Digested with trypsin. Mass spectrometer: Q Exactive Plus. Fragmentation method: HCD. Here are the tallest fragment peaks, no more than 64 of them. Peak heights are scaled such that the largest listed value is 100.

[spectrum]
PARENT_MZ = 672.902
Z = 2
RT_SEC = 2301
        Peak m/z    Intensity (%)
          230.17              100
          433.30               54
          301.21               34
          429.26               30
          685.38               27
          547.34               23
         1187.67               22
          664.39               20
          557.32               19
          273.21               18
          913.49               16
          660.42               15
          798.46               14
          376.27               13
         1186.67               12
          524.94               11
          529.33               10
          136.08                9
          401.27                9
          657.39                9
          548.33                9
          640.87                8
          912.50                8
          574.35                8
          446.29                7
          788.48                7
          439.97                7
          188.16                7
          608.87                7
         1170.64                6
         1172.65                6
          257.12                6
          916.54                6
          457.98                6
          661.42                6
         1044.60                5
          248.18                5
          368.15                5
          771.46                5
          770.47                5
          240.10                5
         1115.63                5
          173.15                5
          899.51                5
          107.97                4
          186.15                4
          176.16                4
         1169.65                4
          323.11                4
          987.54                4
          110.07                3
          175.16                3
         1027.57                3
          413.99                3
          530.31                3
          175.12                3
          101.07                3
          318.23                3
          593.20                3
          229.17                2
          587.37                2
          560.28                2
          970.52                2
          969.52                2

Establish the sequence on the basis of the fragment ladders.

Taking the precursor at m/z 672.902 with its charge of 2+, we get a neutral mass of 1343.789 Da.

Beginning at water plus a proton (19.018), read the y ions from the C-terminus:
y1 376.27: +357.25 = K(+229.16)
y2 433.30: +57.03 = G
y3 547.34: +114.04 = N
y4 660.42: +113.08 = L/I
y5 788.48: +128.06 = Q
y6 916.54: +128.06 = Q
y7 1044.60: +128.06 = Q
Last y ion to whole peptide (MH+): 300.20 = A with the terminal +229.16

b ions, from the N-terminus, starting at a proton (1.007):
b1 301.21: +300.20 = A with the terminal +229.16
b2 429.26: +128.05 = Q
b3 557.32: +128.06 = Q
b4 685.38: +128.06 = Q
b5 798.46: +113.08 = L/I
b6 912.50: +114.04 = N
b7 969.52: +57.02 = G
Final b -> MH+ less water: 357.27 = K(+229.16)

The peptide (tmt)-AQQQLNGK(tmt) is the match, with a theoretical mass of 1343.793 Da. The masses do not tell L from I, so that choice is not read from the ladders.

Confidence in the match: 99%
Peak identities:
101.07	Q immonium
230.17	cleaved tag
257.12	QQ internal
273.21	a(1)
301.21	b(1)
376.27	y(1)
401.27	a(2)
429.26	b(2)
433.30	y(2)
529.33	a(3)
530.31	y(3)-NH3
547.34	y(3)
557.32	b(3)
657.39	a(4)
660.42	y(4)
664.39	prec-NH3^2
685.38	b(4)
770.47	a(5)
771.46	y(5)-NH3
788.48	y(5)
798.46	b(5)
899.51	y(6)-NH3
912.50	b(6)
916.54	y(6)
969.52	b(7)
970.52	b(7) M+1
1027.57	y(7)-NH3
1044.60	y(7)